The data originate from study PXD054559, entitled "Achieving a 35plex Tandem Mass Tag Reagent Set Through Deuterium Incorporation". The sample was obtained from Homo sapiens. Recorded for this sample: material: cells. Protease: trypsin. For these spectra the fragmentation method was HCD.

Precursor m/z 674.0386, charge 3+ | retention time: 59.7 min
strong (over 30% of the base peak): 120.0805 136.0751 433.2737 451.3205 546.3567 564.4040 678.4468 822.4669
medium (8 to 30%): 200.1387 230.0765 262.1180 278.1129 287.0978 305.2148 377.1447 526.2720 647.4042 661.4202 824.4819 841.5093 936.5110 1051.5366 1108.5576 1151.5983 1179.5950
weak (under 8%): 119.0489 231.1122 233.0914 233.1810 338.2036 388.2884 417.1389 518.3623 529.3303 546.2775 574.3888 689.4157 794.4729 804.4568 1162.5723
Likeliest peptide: (+304.21)-QLEFNDGAYNIK(+304.21) - confident
Theoretical neutral mass: 2019.0922 Da
Precursor error: +0.9 ppm
Explained intensity: 90%
Source protein: Fascin (FSCN1, Q16658)
Residues: 415-426
Peptide ends: one end was not made by the enzyme
Residues the ladder does not order: E3-F4
Fragment annotation: 120.08: imm. F, 136.08: imm. Y, 230.08: internal ND, 262.12: internal FN, 278.11: internal YN, 287.10: internal NDG, 305.21: cleaved tag, 377.14: internal FND, 433.27: b1, 451.32: y1, 518.36: a2, 529.33: b2-NH3, 546.36: b2, 564.40: y2, 647.40: a3, 661.42: y3-NH3, 678.45: y3, 794.47: a4, 804.46: b4-H2O, 822.47: b4, 824.48: y4-NH3, 841.51: y4, 936.51: b5, 1051.54: b6, 1108.56: b7, 1151.60: a8, 1162.57: b8-NH3, 1179.60: b8